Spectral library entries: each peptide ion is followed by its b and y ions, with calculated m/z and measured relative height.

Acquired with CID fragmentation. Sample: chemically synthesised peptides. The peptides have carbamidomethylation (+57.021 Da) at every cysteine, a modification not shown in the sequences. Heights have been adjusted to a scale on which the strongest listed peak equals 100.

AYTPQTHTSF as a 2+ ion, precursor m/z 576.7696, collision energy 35
166.086 Th, 4 = y1+
235.108 Th, 25 = b2+
253.118 Th, 3 = y2+
336.155 Th, 45 = b3+
354.166 Th, 2 = y3+
400.190 Th, 2 = b7++
409.196 Th, 20 = y7++
433.208 Th, 2 = b4+
450.714 Th, 24 = b8++
459.719 Th, 100 = y8++
491.225 Th, 3 = y4+
494.230 Th, 19 = b9++
541.251 Th, 6 = y9++
561.267 Th, 3 = b5+
592.273 Th, 5 = y5+
662.314 Th, 1 = b6+
720.331 Th, 2 = y6+
799.373 Th, 7 = b7+
817.384 Th, 90 = y7+
900.421 Th, 8 = b8+
918.432 Th, 55 = y8+
987.453 Th, 18 = b9+

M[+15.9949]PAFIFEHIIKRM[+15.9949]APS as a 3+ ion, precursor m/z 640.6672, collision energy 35
203.103 Th, 4 = y2+
245.095 Th, 8 = b2+
274.140 Th, 1 = y3+
289.142 Th, 1 = y5++
316.133 Th, 8 = b3+
353.189 Th, 1 = y6++
409.731 Th, 4 = y7++
421.175 Th, 1 = y4+
463.201 Th, 5 = b4+
466.273 Th, 4 = y8++
495.231 Th, 6 = b8++
534.803 Th, 23 = y9++
551.773 Th, 6 = b9++
576.285 Th, 5 = b5+
577.276 Th, 6 = y5+
599.324 Th, 10 = y10++
608.315 Th, 4 = b10++
672.363 Th, 1 = b11++
672.858 Th, 41 = y11++
705.371 Th, 6 = y6+
723.353 Th, 1 = b6+
729.400 Th, 38 = y12++
750.413 Th, 1 = b12++
802.935 Th, 100 = y13++
818.455 Th, 8 = y7+
823.931 Th, 2 = b13++
838.453 Th, 61 = y14++
852.396 Th, 5 = b7+
859.449 Th, 7 = b14++
886.979 Th, 33 = y15++
907.976 Th, 1 = b15++
931.539 Th, 2 = y8+
989.455 Th, 2 = b8+
1068.598 Th, 1 = y9+
1102.539 Th, 1 = b9+
1197.641 Th, 1 = y10+
1215.623 Th, 1 = b10+
1343.718 Th, 1 = b11+

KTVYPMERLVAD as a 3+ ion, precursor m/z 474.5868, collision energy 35
134.045 Th, 1 = y1+
205.082 Th, 14 = y2+
230.150 Th, 1 = b2+
287.171 Th, 1 = y5++
295.171 Th, 3 = b5++
304.150 Th, 1 = y3+
329.218 Th, 1 = b3+
351.693 Th, 1 = y6++
360.691 Th, 1 = b6++
417.213 Th, 1 = y7++
417.234 Th, 1 = y4+
425.212 Th, 2 = b7++
465.739 Th, 3 = y8++
492.282 Th, 3 = b4+
503.263 Th, 2 = b8++
547.271 Th, 1 = y9++
559.805 Th, 7 = b9++
573.336 Th, 2 = y5+
589.334 Th, 3 = b5+
596.805 Th, 1 = y10++
609.339 Th, 100 = b10++
644.858 Th, 87 = b11++
647.329 Th, 1 = y11++
702.378 Th, 5 = y6+
720.375 Th, 1 = b6+
833.419 Th, 1 = y7+
849.417 Th, 1 = b7+
930.471 Th, 1 = y8+
1093.535 Th, 1 = y9+
1118.603 Th, 1 = b9+

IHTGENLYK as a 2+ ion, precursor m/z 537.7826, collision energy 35
205.113 Th, 1 = b4++
251.150 Th, 40 = b2+
269.155 Th, 10 = y4++
310.176 Th, 6 = y2+
326.656 Th, 1 = b6++
352.198 Th, 10 = b3+
362.187 Th, 2 = y6++
383.198 Th, 6 = b7++
409.219 Th, 5 = b4+
423.260 Th, 3 = y3+
464.730 Th, 2 = b8++
481.241 Th, 43 = y8++
538.262 Th, 1 = b5+
652.305 Th, 3 = b6+
666.346 Th, 3 = y5+
723.367 Th, 19 = y6+
765.389 Th, 4 = b7+
824.415 Th, 100 = y7+
928.452 Th, 11 = b8+
961.474 Th, 2 = y8+

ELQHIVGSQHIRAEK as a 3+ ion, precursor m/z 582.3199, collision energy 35
174.100 Th, 1 = y3++
243.134 Th, 1 = b2+
252.150 Th, 3 = y4++
276.155 Th, 2 = y2+
308.692 Th, 1 = y5++
311.171 Th, 1 = b5++
347.193 Th, 3 = y3+
371.193 Th, 2 = b3+
377.222 Th, 12 = y6++
389.216 Th, 1 = b7++
432.732 Th, 4 = b8++
441.251 Th, 2 = y7++
484.767 Th, 10 = y8++
503.294 Th, 13 = y4+
508.251 Th, 5 = b4+
513.278 Th, 44 = y9++
562.812 Th, 93 = y10++
565.291 Th, 20 = b10++
616.378 Th, 16 = y5+
619.354 Th, 35 = y11++
621.336 Th, 9 = b5+
687.884 Th, 100 = y12++
699.884 Th, 3 = b12++
720.404 Th, 5 = b6+
735.402 Th, 5 = b13++
751.913 Th, 15 = y13++
753.437 Th, 16 = y6+
777.425 Th, 4 = b7+
799.924 Th, 55 = b14++
864.457 Th, 1 = b8+
881.495 Th, 1 = y7+
968.527 Th, 1 = y8+
992.516 Th, 1 = b9+
1025.549 Th, 2 = y9+
1124.617 Th, 3 = y10+
1129.575 Th, 1 = b10+
1237.701 Th, 1 = y11+
1242.659 Th, 1 = b11+
1469.797 Th, 1 = b13+

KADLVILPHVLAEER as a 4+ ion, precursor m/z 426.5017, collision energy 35
152.584 Th, 1 = y2++
158.087 Th, 1 = b3++
175.119 Th, 1 = y1+
200.139 Th, 1 = b2+
214.629 Th, 1 = b4++
217.106 Th, 1 = y3++
252.624 Th, 1 = y4++
285.156 Th, 1 = y7+++
304.162 Th, 1 = y2+
309.166 Th, 1 = y5++
315.166 Th, 1 = b3+
358.701 Th, 1 = y6++
392.896 Th, 1 = y10+++
400.589 Th, 1 = b11+++
425.773 Th, 1 = b8++
425.919 Th, 1 = y11+++
427.230 Th, 1 = y7++
428.250 Th, 8 = b4+
433.204 Th, 1 = y3+
463.614 Th, 1 = y12+++
467.282 Th, 1 = b13+++
494.303 Th, 1 = b9++
501.956 Th, 1 = y13+++
504.241 Th, 1 = y4+
510.296 Th, 1 = b14+++
525.635 Th, 1 = y14+++
527.319 Th, 19 = b5+
543.837 Th, 1 = b10++
588.840 Th, 100 = y10++
600.379 Th, 1 = b11++
617.325 Th, 2 = y5+
635.898 Th, 1 = b12++
638.375 Th, 1 = y11++
640.403 Th, 15 = b6+
694.917 Th, 1 = y12++
700.419 Th, 1 = b13++
716.394 Th, 1 = y6+
752.430 Th, 1 = y13++
753.487 Th, 1 = b7+
764.940 Th, 1 = b14++
853.453 Th, 1 = y7+
950.505 Th, 1 = y8+

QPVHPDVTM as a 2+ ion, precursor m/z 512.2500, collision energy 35
150.058 Th, 24 = y1+
226.119 Th, 1 = b2+
251.106 Th, 100 = y2+
280.153 Th, 5 = b5++
325.187 Th, 1 = b3+
337.666 Th, 1 = b6++
350.160 Th, 4 = y6++
350.174 Th, 4 = y3+
387.201 Th, 2 = b7++
437.725 Th, 14 = b8++
448.221 Th, 10 = y8++
462.246 Th, 7 = b4+
465.201 Th, 2 = y4+
559.299 Th, 1 = b5+
562.254 Th, 15 = y5+
674.326 Th, 1 = b6+
699.313 Th, 8 = y6+
773.394 Th, 10 = b7+
798.381 Th, 2 = y7+
874.442 Th, 8 = b8+
895.434 Th, 1 = y8+

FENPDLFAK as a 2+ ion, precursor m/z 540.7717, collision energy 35
239.655 Th, 1 = y4++
277.118 Th, 61 = b2+
297.168 Th, 1 = y5++
365.218 Th, 6 = y3+
391.161 Th, 27 = b3+
478.302 Th, 6 = y4+
488.214 Th, 1 = b4+
593.329 Th, 3 = y5+
603.241 Th, 3 = b5+
690.382 Th, 92 = y6+
716.325 Th, 4 = b6+
804.425 Th, 100 = y7+
863.393 Th, 4 = b7+
933.468 Th, 8 = y8+
934.430 Th, 6 = b8+

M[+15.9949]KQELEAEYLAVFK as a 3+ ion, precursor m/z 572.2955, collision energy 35
197.128 Th, 1 = y3++
267.123 Th, 1 = b4++
276.138 Th, 5 = b2+
289.189 Th, 1 = y5++
294.181 Th, 32 = y2+
323.665 Th, 12 = b5++
370.721 Th, 10 = y6++
388.186 Th, 47 = b6++
393.250 Th, 32 = y3+
404.196 Th, 3 = b3+
423.705 Th, 44 = b7++
435.242 Th, 7 = y7++
464.287 Th, 56 = y4+
470.761 Th, 59 = y8++
488.226 Th, 76 = b8++
533.239 Th, 11 = b4+
535.282 Th, 16 = y9++
569.758 Th, 1 = b9++
577.371 Th, 21 = y5+
591.824 Th, 3 = y10++
626.300 Th, 58 = b10++
646.323 Th, 20 = b5+
656.345 Th, 4 = y11++
661.818 Th, 62 = b11++
711.353 Th, 55 = b12++
720.374 Th, 13 = y12++
740.434 Th, 100 = y6+
775.365 Th, 42 = b6+
784.887 Th, 30 = b13++
846.403 Th, 17 = b7+
869.477 Th, 43 = y7+
940.514 Th, 36 = y8+
975.445 Th, 9 = b8+
1069.556 Th, 7 = y9+
1138.509 Th, 2 = b9+
1322.630 Th, 1 = b11+

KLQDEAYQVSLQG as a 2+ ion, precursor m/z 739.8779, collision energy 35
242.186 Th, 4 = b2+
317.182 Th, 5 = y3+
370.245 Th, 3 = b3+
404.214 Th, 21 = y4+
424.711 Th, 1 = b7++
485.272 Th, 3 = b4+
488.740 Th, 1 = b8++
503.282 Th, 11 = y5+
538.275 Th, 5 = b9++
581.791 Th, 11 = b10++
614.314 Th, 9 = b5+
631.341 Th, 16 = y6+
638.333 Th, 11 = b11++
685.352 Th, 21 = b6+
702.362 Th, 84 = b12++
794.404 Th, 11 = y7+
848.415 Th, 28 = b7+
865.441 Th, 4 = y8+
976.473 Th, 26 = b8+
994.484 Th, 1 = y9+
1075.542 Th, 100 = b9+
1109.511 Th, 3 = y10+
1162.574 Th, 21 = b10+
1237.570 Th, 1 = y11+
1275.658 Th, 47 = b11+
1350.654 Th, 1 = y12+

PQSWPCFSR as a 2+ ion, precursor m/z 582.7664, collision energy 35
175.119 Th, 1 = y1+
226.119 Th, 28 = b2+
262.151 Th, 3 = y2+
285.129 Th, 1 = y4++
313.151 Th, 14 = b3+
333.655 Th, 4 = y5++
409.219 Th, 3 = y3+
426.695 Th, 1 = y6++
470.211 Th, 1 = y7++
499.230 Th, 20 = b4+
534.240 Th, 5 = y8++
569.250 Th, 4 = y4+
596.283 Th, 1 = b5+
666.303 Th, 100 = y5+
756.313 Th, 1 = b6+
852.382 Th, 24 = y6+
903.382 Th, 1 = b7+
939.414 Th, 96 = y7+
990.414 Th, 1 = b8+
1067.473 Th, 5 = y8+

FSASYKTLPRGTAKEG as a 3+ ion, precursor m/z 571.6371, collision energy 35
167.092 Th, 1 = y3++
205.082 Th, 4 = y2+
235.108 Th, 9 = b2+
253.134 Th, 1 = y5++
306.145 Th, 2 = b3+
333.177 Th, 1 = y3+
393.177 Th, 2 = b4+
393.195 Th, 2 = b7++
404.214 Th, 1 = y4+
408.222 Th, 7 = y8++
464.764 Th, 10 = y9++
498.263 Th, 7 = b9++
505.262 Th, 7 = y5+
515.288 Th, 17 = y10++
556.240 Th, 8 = b5+
562.283 Th, 24 = y6+
576.314 Th, 2 = b10++
579.336 Th, 10 = y11++
604.825 Th, 1 = b11++
655.349 Th, 3 = b12++
660.867 Th, 17 = y12++
684.335 Th, 9 = b6+
690.867 Th, 29 = b13++
704.383 Th, 60 = y13++
718.384 Th, 2 = y7+
739.902 Th, 92 = y14++
754.915 Th, 100 = b14++
783.418 Th, 46 = y15++
785.383 Th, 4 = b7+
815.437 Th, 14 = y8+
819.436 Th, 1 = b15++
898.467 Th, 5 = b8+
928.521 Th, 3 = y9+
995.520 Th, 1 = b9+
1029.569 Th, 8 = y10+
1151.621 Th, 1 = b10+
1157.664 Th, 1 = y11+
1208.642 Th, 1 = b11+
1380.727 Th, 1 = b13+

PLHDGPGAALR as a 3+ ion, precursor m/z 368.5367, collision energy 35
144.605 Th, 1 = y2++
175.119 Th, 8 = y1+
180.124 Th, 4 = y3++
211.144 Th, 1 = b2+
215.642 Th, 6 = y4++
232.119 Th, 15 = b4++
244.153 Th, 2 = y5++
260.629 Th, 26 = b5++
288.203 Th, 28 = y2+
292.679 Th, 98 = y6++
309.156 Th, 27 = b6++
321.190 Th, 26 = y7++
337.666 Th, 27 = b7++
348.203 Th, 12 = b3+
359.240 Th, 100 = y3+
373.185 Th, 2 = b8++
378.704 Th, 1 = y8++
408.704 Th, 10 = b9++
430.277 Th, 36 = y4+
447.233 Th, 10 = y9++
463.230 Th, 17 = b4+
487.299 Th, 71 = y5+
503.775 Th, 17 = y10++
520.251 Th, 41 = b5+
584.352 Th, 12 = y6+
617.304 Th, 1 = b6+
641.373 Th, 6 = y7+
674.326 Th, 7 = b7+
745.363 Th, 5 = b8+
756.400 Th, 2 = y8+
816.400 Th, 1 = b9+